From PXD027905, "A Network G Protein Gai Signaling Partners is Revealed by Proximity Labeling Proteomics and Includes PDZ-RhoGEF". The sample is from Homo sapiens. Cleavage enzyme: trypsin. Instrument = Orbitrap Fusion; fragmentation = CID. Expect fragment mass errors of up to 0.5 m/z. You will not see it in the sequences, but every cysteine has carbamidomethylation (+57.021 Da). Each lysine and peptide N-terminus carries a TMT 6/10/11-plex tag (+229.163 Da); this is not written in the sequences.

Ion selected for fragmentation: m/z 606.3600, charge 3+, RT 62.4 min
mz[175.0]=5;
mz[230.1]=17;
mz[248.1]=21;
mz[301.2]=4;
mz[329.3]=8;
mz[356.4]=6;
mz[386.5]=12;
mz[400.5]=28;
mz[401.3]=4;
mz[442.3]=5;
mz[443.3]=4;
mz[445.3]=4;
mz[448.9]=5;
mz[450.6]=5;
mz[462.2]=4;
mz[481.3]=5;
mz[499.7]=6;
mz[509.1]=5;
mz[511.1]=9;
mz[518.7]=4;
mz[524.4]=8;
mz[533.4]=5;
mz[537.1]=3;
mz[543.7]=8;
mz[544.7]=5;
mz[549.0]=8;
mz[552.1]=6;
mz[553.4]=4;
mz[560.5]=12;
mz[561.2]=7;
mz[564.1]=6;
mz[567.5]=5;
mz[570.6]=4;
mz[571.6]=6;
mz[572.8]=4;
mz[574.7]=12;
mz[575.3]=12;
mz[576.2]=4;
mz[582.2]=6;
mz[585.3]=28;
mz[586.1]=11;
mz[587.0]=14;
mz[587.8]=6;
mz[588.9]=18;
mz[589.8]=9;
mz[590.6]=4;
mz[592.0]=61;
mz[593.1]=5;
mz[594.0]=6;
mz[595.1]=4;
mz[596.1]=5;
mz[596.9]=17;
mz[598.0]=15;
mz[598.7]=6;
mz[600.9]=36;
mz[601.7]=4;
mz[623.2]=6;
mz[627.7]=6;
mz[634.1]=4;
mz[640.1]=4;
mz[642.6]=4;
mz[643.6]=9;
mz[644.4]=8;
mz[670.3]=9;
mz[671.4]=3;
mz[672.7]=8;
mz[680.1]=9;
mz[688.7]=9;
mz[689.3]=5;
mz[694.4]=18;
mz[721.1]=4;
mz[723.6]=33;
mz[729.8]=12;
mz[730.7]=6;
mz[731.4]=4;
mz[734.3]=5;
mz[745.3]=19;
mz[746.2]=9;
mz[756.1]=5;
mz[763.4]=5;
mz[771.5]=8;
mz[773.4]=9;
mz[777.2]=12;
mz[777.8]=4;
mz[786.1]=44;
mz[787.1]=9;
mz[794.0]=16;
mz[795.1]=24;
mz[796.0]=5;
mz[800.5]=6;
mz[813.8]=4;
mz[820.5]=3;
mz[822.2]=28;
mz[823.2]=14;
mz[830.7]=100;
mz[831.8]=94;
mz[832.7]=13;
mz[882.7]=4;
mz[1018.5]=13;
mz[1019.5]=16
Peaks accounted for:
- 400.5: b(3)²⁺
- 822.2: b(12)²⁺
- 745.3: y(12)²⁺
- 694.4: b(9)²⁺
- 1018.5: y(10)
- 729.8: b(10)²⁺
- 643.6: b(8)²⁺
- 688.7: y(11)²⁺
- 329.3: b(1)
- 771.5: a(3)
- 175.0: y(1)
- 442.3: b(2)
- 301.2: a(1)
- 820.5: y(8)
Candidate: VIKPTSSNTAQGR [highly likely]
Chemical formula: C72[13C]8H139N21[15N]2O24 | Theoretical neutral mass: 1816.0572 Da | Precursor error: +0.5 ppm | Cleavages seen: 8 of 12 | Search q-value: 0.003 | Taxon: Homo sapiens | Neutral mass: 1816.058 Da | Order not shown by the fragments: P4-T5, S6-N8, Q11-G12